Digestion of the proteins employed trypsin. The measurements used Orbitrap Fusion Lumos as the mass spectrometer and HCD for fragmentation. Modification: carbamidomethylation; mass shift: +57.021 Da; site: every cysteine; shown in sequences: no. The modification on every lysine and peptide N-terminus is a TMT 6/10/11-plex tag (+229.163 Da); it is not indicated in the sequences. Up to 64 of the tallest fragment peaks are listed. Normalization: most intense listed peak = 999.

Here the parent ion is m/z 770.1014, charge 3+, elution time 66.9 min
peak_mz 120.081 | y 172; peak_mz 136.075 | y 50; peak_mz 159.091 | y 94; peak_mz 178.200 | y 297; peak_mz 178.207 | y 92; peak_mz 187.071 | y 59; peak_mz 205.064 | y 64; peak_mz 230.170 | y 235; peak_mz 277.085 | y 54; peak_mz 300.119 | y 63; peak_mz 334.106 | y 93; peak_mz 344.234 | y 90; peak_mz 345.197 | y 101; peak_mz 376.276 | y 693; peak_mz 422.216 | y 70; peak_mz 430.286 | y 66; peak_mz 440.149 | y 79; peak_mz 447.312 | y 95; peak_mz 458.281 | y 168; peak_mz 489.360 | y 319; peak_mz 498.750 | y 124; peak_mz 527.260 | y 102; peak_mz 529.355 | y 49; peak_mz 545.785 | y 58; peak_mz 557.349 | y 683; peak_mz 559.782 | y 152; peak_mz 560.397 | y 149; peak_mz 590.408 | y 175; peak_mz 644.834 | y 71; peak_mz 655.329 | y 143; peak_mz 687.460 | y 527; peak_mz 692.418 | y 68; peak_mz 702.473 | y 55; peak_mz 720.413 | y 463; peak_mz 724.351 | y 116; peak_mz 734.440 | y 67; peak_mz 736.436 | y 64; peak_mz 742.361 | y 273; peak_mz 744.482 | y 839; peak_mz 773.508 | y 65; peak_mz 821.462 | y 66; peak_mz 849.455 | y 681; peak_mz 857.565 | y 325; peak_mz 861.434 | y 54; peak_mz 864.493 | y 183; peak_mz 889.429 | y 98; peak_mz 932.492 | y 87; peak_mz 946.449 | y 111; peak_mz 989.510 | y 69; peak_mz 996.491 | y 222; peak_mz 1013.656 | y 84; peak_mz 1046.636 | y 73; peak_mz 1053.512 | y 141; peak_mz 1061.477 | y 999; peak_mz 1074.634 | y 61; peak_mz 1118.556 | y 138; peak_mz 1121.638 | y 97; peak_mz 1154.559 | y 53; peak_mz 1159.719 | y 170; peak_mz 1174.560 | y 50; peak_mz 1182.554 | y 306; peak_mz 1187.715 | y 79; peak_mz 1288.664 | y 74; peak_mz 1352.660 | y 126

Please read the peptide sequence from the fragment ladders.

The precursor ion at m/z 770.1014 carries charge 3+, so its neutral mass is 2307.282 Da.

y ladder as read from the C-terminus, with water plus a proton (19.018) as the base:
y1 376.276: +357.258 = K(+229.16)
y2 489.360: +113.084 = L/I
y3 590.408: +101.048 = T
y4 687.460: +97.052 = P
y5 744.482: +57.022 = G
y6 857.565: +113.083 = L/I
y? 1013.656: +156.091 = a gap consistent with R, or G + V
From the last y ion to the intact peptide (MH+): 1294.63 = an open gap

b ladder, starting at 1.007 for a proton, read from the N-terminus:
b1 345.197: +344.190 = D with the terminal +229.16
b2 458.281: +113.084 = L/I
b3 557.349: +99.068 = V
b4 720.413: +163.064 = Y
b5 849.455: +129.042 = E
b6 996.491: +147.036 = M(+15.99)
b7 1053.512: +57.021 = G
b8 1182.554: +129.042 = E
b10 1352.660: +170.106 = a gap consistent with A + V, or G + L/I

The complement of y 1013.656 lies 113.09 from b 1182.554: L/I
The complement of y 1013.656 lies 57.02 from b 1352.660: G
The complement of y 857.565 lies 99.07 from b 1352.660: V

So the match is DIVYEM(+15.99)GELGVLGPTIK, and its mass works out to 2307.280 Da. These steps cannot tell L from I.

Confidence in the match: very strong, 99%
Assignments:
imm(Y)	136.075
internal GE	187.071
internal M(+15.99)G	205.064
intact tag	230.170
internal EM(+15.99)	277.085
internal EM(+15.99)G	334.106
y4(2+)	344.234
b1	345.197
y1	376.276
a2	430.286
internal YEM(+15.99)	440.149
b2	458.281
y2	489.360
a3	529.355
b3	557.349
y3	590.408
y4	687.460
a4	692.418
b4	720.413
y5	744.482
a5	821.462
b5	849.455
y6	857.565
b6-CH4SO	932.492
b7-CH4SO	989.510
b6	996.491
y8	1013.656
b7	1053.512
b8-CH4SO	1118.556
a8	1154.559
b8	1182.554
b10-CH4SO	1288.664
b10	1352.660